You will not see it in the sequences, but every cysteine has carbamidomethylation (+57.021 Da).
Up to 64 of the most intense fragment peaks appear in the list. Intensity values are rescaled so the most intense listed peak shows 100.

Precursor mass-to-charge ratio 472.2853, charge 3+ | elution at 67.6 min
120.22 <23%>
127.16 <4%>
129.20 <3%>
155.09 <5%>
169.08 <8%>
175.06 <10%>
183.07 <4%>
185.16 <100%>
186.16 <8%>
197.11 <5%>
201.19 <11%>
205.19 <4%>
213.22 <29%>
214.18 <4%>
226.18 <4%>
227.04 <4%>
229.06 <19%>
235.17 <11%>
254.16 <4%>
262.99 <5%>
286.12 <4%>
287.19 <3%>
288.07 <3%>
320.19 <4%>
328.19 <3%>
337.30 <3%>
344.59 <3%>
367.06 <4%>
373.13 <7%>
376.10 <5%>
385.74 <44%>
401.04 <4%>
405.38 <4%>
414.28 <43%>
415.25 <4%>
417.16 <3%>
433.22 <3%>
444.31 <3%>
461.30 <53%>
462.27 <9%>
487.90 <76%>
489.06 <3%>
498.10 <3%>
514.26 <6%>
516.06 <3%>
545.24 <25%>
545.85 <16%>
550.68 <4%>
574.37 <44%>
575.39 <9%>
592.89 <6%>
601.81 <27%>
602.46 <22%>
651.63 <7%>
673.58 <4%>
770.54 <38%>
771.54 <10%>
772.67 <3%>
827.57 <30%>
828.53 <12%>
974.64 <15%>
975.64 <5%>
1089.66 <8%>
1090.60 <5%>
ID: LVIDFGPVIGTKR
Estimated confidence: 99%
Chemical formula: C66H111N17O17
Calculated mass: 1413.8344 Da
Share of listed intensity explained: 75%
Measured neutral mass: 1413.834 Da
Order not fixed by the main ion series: G10-K12
Peaks accounted for: 185.16 [a2+], 487.90 [y9++], 461.30 [y4+], 385.74 [y7++], 574.37 [y5+], 414.28 [y8++], 770.54 [y7+], 827.57 [y8+], 213.22 [b2+], 601.81 [y11++], 545.24 [y10++], 120.22 [imm F], 974.64 [y9+], 828.53 [y8+ M+1], 175.06 [y1+], 771.54 [y7+ M+1], 462.27 [y4+ M+1], 575.39 [y5+ M+1], 1089.66 [y10+], 651.63 [y12++], 592.89 [y11-H2O++], 975.64 [y9+ M+1], 1090.60 [y10+ M+1], 673.58 [y6+], 444.31 [y4-NH3+], 337.30 [y6++]

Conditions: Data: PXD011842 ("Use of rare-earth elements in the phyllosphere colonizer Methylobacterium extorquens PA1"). Sampled organism(s): Methylorubrum extorquens PA1. Conditions of this sample: strain: PA1; material: bacterial cells. Proteins were proteolysed with trypsin. Instrument = Orbitrap Fusion; fragmentation = HCD. Fragment tolerance: 0.5 m/z.